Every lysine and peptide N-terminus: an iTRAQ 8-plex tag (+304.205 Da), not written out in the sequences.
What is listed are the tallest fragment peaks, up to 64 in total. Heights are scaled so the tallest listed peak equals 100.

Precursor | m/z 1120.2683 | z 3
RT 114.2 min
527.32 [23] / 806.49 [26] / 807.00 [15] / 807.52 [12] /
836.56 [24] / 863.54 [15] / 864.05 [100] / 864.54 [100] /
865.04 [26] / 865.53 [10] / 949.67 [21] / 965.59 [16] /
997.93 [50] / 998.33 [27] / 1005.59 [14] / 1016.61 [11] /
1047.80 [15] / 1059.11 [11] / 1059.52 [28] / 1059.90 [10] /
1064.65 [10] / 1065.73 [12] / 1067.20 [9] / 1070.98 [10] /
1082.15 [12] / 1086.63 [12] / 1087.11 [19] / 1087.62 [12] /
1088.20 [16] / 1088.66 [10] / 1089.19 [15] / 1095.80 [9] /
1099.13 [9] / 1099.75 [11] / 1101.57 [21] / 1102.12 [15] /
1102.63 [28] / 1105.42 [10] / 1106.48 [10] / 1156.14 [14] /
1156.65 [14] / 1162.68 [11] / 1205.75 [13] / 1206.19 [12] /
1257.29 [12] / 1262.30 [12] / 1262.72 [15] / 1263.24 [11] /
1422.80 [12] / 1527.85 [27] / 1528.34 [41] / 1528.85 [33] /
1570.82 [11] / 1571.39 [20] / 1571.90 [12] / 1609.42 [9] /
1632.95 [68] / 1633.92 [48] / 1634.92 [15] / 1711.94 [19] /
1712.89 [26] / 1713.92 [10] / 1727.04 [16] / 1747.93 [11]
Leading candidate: NGFIQSLKDDPSQSANVLGEAQK
Match confidence: 90%
Runners-up: -
Chemical formula: C125[13C]21H240N39[15N]3O47; Monoisotopic mass: 3357.8297 Da; Bonds covered: 8 of 22; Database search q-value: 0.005; Source protein: Immunoglobulin G-binding protein A (spa, P38507); Organism: Staphylococcus aureus; Residues the ladder does not order: N1-Q5, S6-L7, K8-D9, P11-A15, G19-K23
Fragment assignments:
  864.54 b5
  864.05 b10++
  1632.95 y13
  1633.92 y13 isotope
  806.49 b9++
  836.56 y5
  949.67 y6
  1727.04 b10
  1156.14 b16++
  1205.75 b17++
  1262.30 b18++
  1162.68 y8
  1747.93 y14
  1064.65 b7
  1099.13 b15++

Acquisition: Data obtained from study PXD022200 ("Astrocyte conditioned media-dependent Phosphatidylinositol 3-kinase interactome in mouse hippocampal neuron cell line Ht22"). Material from Mus musculus was analysed. Recorded for this sample: strain: Ht22; material: cells; extract: PI3K p85 immunoprecipitate; mixed channels: astrocyte conditioned media x3, cell-free media x3, blocking-peptide negative control. Proteolytic enzyme: trypsin. The measurements used Orbitrap Fusion as the mass spectrometer and CID for fragmentation. Fragment tolerance: 0.5 m/z.